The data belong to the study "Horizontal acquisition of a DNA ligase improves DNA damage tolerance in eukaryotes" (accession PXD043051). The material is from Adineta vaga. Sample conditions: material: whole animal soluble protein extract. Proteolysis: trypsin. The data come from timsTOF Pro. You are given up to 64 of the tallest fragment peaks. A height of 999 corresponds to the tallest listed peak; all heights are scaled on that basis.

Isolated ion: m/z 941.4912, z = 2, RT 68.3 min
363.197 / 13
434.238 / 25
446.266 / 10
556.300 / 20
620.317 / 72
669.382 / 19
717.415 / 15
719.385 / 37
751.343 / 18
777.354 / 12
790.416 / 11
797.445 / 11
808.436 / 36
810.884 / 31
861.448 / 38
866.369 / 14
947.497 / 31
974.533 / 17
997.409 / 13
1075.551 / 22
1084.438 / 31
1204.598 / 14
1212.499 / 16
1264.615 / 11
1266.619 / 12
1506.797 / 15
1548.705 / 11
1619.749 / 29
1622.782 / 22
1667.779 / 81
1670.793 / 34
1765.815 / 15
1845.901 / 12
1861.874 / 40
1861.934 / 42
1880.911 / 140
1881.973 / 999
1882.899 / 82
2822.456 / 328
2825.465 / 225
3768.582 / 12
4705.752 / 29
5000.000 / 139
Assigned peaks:
717.415  y(6)
1506.797  y(13)
1266.619  b(11)
1622.782  b(14) +INE
1881.973  precursor
ID: LFDRDNSGFITINELK (0.90)
PTMs: none
Chemical formula: C84H132N22O27
Precursor error: +2.5 ppm
Share of listed intensity explained: 38%
Bonds covered: 4 of 15
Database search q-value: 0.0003
Measured neutral mass: 1880.968 Da
Residues whose order the peaks leave open: L1-D3, R4-I10, I12-E14, L15-K16